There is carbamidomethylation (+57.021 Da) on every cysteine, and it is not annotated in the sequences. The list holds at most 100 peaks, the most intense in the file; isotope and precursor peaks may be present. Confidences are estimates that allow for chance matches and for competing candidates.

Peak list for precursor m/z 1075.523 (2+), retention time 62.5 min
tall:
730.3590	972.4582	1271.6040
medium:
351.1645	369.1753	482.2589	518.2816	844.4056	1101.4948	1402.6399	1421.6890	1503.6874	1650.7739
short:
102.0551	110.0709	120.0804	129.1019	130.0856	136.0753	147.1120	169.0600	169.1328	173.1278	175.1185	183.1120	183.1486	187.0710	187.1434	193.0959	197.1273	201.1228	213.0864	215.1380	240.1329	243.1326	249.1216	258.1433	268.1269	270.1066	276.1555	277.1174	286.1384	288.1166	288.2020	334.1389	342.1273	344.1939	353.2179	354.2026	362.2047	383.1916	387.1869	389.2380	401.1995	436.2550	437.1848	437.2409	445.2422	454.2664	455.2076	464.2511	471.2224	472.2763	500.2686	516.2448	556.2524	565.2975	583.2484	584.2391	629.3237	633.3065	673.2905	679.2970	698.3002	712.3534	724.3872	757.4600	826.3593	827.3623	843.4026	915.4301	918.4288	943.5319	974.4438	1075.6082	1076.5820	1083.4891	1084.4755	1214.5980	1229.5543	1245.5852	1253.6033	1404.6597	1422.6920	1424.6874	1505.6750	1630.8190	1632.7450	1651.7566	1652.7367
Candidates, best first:
* EGVTIFTMGIEGANPDELEK (prob. 99%)
Explained intensity: 69%
Bonds covered: 18 of 19
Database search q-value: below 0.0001
Source protein: Collagen alpha-6(VI) chain (Col6a6, Q8C6K9)
Position in protein: 357-376
Organism: Mus musculus
Neutral mass: 2149.031 Da
Explained peaks: 102.0551 a1, 120.0804 Imm-F, 129.1019 y1-H2O, 130.0856 y1-NH3, 147.1120 y1, 169.0600 b2-H2O, 173.1278 int. VT-CO, 183.1120 int. VT-H2O, 187.0710 b2, 187.1434 int. TI-CO, 197.1273 int. TI-H2O, 201.1228 int. VT, 213.0864 int. PD, 215.1380 int. TI, 243.1326 int. IE, 249.1216 int. FT, 258.1433 a3, 268.1269 b3-H2O, 276.1555 y2, 286.1384 b3, 342.1273 int. PDE, 344.1939 int. TIF-H2O, 362.2047 int. TIF, 369.1753 b4-H2O, 387.1869 b4, 389.2380 y3, 437.1848 int. FTMG, 472.2763 a5, 482.2589 b5-H2O, 500.2686 b5, 518.2816 y4, 629.3237 b6-H2O, 633.3065 y5, 712.3534 y6-H2O, 730.3590 y6, 844.4056 y7, 915.4301 y8, 918.4288 b9-H2O, 972.4582 y9, 1083.4891 y10-H2O, 1084.4755 y10-NH3, 1101.4948 y10, 1214.5980 y11, 1253.6033 y12-H2O, 1271.6040 y12, 1402.6399 y13, 1503.6874 y14, 1632.7450 b16, 1650.7739 y15

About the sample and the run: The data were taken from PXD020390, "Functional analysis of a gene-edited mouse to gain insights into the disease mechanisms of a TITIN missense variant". Sample origin: Mus musculus. Sample conditions: material: heart. Cleavage enzyme: trypsin. What were the spectra measured on? Q Exactive.